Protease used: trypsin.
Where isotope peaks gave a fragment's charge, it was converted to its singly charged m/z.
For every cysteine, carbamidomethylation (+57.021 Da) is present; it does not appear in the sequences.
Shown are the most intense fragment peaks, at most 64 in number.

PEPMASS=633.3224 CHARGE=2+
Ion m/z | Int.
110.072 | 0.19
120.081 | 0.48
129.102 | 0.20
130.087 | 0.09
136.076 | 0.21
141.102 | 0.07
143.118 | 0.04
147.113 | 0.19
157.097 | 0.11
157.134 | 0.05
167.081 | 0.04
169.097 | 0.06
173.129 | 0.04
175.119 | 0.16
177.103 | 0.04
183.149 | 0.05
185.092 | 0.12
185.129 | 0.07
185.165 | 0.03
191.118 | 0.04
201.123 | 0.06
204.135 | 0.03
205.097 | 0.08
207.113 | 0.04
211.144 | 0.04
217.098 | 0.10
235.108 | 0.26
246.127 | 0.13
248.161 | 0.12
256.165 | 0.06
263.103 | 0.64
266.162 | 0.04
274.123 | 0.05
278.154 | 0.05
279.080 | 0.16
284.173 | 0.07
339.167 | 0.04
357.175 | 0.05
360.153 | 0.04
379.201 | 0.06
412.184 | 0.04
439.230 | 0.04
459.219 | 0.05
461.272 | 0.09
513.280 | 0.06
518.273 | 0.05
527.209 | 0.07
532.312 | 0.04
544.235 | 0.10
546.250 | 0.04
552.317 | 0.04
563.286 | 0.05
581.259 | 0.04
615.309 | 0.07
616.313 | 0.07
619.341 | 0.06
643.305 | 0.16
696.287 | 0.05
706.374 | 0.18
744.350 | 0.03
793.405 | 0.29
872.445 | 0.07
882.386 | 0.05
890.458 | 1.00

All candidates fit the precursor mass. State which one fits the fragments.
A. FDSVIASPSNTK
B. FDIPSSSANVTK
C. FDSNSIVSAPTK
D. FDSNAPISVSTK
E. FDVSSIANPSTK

Option B, FDIPSSSANVTK. Matches (b and y ions) = 3 for A, 9 for B, 3 for C, 3 for D and 3 for E.

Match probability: 0.99
Matched peaks:
120.081: immonium F
129.102: y1-H2O+
130.087: y1-NH3+
147.113: y1+
157.097: int(PS-CO)
167.081: int(PS-H2O)
173.129: int(VT-CO)
183.149: int(IP-CO)
185.092: int(PS)
201.123: int(VT)
211.144: int(IP)
235.108: a2+
248.161: y2+
263.103: b2+
360.153: int(SSAN)
461.272: y4+
532.312: y5+
544.235: int(PSSSAN)
619.341: y6+
706.374: y7+
793.405: y8+
872.445: y9-H2O+
890.458: y9+